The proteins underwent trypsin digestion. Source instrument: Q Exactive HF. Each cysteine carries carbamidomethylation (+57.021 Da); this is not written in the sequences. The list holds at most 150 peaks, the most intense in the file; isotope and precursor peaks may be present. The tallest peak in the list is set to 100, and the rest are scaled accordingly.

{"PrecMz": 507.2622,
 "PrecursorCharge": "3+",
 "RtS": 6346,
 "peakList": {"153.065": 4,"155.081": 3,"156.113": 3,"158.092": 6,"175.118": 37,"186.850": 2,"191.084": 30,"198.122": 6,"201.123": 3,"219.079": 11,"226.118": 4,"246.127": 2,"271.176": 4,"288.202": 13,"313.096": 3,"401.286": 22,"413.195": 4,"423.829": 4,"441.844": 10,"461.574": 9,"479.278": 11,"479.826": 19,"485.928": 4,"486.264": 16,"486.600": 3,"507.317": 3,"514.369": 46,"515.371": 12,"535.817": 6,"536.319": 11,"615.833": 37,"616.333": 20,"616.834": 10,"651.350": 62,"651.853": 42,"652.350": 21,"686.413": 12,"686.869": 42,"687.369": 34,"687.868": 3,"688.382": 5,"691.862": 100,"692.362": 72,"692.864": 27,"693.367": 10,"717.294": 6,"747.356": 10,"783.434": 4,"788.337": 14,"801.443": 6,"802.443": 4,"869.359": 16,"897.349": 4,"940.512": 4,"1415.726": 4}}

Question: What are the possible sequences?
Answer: M[Oxidation]AACLRDGDIILR
Estimated confidence: almost certain, 99%

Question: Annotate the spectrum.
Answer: 175.12 y1, 288.20 y2, 401.29 y3, 514.37 y4, 686.41 y6, 801.44 y7, 479.28 y8²⁺, 535.82 y9²⁺, 615.83 y10²⁺, 651.35 y11²⁺, 686.87 y12²⁺, 219.08 b2, 158.09 y1-NH3, 271.18 y2-NH3, 783.43 y7-H2O, 940.51 y8-NH3, 155.08 b2-CH4SO, 226.12 b3-CH4SO, 191.08 a2, 485.93 precursor-CH4SO³⁺, 515.37 y4 M+1, 616.33 y10²⁺ M+1, 616.83 y10²⁺ M+2, 651.85 y11²⁺ M+1, 652.35 y11²⁺ M+2, 687.37 y12²⁺ M+1, 687.87 y12²⁺ M+2, 802.44 y7 M+1

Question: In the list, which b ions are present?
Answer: b2.

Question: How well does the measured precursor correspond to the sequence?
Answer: The expected m/z is 507.2622, making the error +0.1 ppm.